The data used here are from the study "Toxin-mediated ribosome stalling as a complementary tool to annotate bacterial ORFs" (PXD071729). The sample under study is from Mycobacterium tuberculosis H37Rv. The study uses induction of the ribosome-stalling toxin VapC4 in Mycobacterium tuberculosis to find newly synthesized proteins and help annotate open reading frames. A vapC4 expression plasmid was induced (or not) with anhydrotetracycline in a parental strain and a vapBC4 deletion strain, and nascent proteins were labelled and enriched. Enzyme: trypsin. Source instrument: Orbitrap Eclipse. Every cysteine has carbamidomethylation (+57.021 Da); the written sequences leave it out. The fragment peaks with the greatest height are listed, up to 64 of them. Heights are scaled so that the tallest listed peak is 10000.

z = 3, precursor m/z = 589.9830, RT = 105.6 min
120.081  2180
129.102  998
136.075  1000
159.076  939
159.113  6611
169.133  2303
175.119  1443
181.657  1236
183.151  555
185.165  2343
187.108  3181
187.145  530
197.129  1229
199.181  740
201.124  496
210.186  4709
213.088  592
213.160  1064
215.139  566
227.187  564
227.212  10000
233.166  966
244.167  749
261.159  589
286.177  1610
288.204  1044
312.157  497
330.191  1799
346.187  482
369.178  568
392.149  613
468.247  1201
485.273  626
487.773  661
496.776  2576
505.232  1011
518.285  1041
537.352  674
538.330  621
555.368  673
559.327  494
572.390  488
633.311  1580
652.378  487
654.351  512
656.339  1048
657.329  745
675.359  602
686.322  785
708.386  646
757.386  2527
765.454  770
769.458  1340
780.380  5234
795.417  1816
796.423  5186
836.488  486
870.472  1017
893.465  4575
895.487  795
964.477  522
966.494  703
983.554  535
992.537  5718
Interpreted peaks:
mz,ion
129.102,y1-18
244.167,y2
468.247,y5-17
485.273,y5
656.339,y7
686.322,b7
757.386,y8
870.472,y9
983.554,y10
Matches: {"MSPDVGVVLLTGNGPSPK": 0.90}
Monoisotopic mass: 1766.9237 Da
Intensity explained: 9%
Bond coverage: 7 of 17
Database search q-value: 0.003
Protein match: 1,4-dihydroxy-2-naphthoyl-CoA synthase (menB, P9WNP5)
Precursor neutral mass: 1766.927 Da
Order not shown by the fragments: M1-V7, G12-N13, G14-S16, P17-K18